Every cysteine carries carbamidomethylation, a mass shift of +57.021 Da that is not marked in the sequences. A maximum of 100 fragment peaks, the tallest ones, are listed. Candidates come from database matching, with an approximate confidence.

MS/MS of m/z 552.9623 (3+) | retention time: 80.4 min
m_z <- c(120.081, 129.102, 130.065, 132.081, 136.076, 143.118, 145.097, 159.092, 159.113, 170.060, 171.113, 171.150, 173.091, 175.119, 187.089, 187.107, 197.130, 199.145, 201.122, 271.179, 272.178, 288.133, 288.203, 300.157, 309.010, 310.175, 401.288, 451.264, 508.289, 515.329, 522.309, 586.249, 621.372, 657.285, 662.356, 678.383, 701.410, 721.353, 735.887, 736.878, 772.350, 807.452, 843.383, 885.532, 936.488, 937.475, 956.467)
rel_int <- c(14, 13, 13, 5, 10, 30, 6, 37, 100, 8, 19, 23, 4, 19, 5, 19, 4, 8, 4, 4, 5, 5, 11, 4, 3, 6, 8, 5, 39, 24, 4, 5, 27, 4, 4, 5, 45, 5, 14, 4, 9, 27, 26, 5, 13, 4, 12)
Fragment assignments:
ion	m/z
imm K(ac)	143.118
imm W	159.092
a2	159.113
y1	175.119
b2	187.107
y2-17	271.179
y2	288.203
int K[Acetyl]E	300.157
y3	401.288
y4	515.329
y5	701.410
y12^2	735.887
b7	772.350
b8	843.383
y7	885.532
b9	956.467
Putative IDs:
1. SVNGK[Acetyl]EDAIWNLLR - 30%
2. [Acetyl]-SVNGKEDAIWNLLR - 10%

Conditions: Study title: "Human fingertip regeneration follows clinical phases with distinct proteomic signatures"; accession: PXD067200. Organism: Homo sapiens. Recorded for this sample: material: wound fluid; clinical group: fingertip amputation wound; treatment: silicone finger cap. Digestion was done with trypsin. Instrument for these spectra: Q Exactive HF.